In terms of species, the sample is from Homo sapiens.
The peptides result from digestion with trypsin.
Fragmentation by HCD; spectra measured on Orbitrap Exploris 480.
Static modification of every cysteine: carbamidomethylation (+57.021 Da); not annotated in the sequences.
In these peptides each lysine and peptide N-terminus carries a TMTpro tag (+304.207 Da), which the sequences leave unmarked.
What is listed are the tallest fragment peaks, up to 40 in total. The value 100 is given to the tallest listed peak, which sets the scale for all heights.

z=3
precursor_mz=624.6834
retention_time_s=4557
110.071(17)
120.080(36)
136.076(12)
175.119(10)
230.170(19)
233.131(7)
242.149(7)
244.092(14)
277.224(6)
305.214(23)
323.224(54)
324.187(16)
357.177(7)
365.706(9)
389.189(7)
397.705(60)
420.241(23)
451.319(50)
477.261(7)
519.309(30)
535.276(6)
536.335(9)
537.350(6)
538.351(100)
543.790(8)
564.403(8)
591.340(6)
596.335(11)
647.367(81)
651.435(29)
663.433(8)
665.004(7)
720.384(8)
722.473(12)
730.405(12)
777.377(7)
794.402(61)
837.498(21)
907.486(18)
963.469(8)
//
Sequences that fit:
  DVQM[+15.9949]LQDAISK: 0.99
Mods: oxidation on M4; Cleavages seen: 10 of 10; Order not shown by the fragments: none
Peak annotations:
* 451.319 = y1
* 538.351 = y2
* 651.435 = y3
* 722.473 = y4
* 837.498 = y5
* 420.241 = b1
* 519.309 = b2
* 647.367 = b3
* 794.402 = b4
* 907.486 = b5
* 730.405 = b4-CH4SO
* 777.377 = b4-NH3
* 242.149 = int(LQ)
* 244.092 = int(QD)
* 357.177 = int(LQD)
* 305.214 = tag ion